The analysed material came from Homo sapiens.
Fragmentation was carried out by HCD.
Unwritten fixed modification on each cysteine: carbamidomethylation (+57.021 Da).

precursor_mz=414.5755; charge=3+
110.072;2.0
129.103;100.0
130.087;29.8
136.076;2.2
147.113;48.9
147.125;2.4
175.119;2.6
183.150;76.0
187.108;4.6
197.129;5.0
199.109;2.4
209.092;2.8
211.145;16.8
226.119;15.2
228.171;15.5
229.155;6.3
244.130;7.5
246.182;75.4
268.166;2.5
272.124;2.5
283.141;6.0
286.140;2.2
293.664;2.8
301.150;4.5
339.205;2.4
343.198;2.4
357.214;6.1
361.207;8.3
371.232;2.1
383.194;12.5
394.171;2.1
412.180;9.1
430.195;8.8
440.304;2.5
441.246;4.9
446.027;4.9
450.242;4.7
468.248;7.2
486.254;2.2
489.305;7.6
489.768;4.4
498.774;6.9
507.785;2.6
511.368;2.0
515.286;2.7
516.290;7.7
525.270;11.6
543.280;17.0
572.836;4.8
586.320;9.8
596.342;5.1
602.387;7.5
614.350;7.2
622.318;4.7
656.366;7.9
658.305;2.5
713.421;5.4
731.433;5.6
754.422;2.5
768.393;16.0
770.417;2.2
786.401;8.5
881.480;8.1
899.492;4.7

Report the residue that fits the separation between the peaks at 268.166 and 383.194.
A difference of 115.028 is observed; it matches aspartate (D), residue mass 115.027.

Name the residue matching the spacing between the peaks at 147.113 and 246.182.
The observed gap, 99.069, agrees with the residue mass of valine (V), 99.068.

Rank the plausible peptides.
PLGDKEIKDVK
ID confidence: almost certain, 99%
Alternative assignments: none found

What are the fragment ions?
129.103 -> y1-H2O, 183.150 -> a2, 246.182 -> y2, 147.113 -> y1, 130.087 -> y1-NH3, 211.145 -> b2, 228.171 -> y2-H2O, 383.194 -> b4, 430.195 -> int GDKE, 361.207 -> y3, 516.290 -> y9++, 489.305 -> y4, 244.130 -> int DK, 602.387 -> y5, 498.774 -> b9++, 229.155 -> y2-NH3, 357.214 -> y6-H2O++, 731.433 -> y6, 713.421 -> y6-H2O, 572.836 -> y10++, 622.318 -> b6-H2O, 301.150 -> int GDK, 489.768 -> b9-H2O++, 268.166 -> b3, 343.198 -> y3-H2O, 286.140 -> int LGD, 486.254 -> int DKEI, 371.232 -> int KEI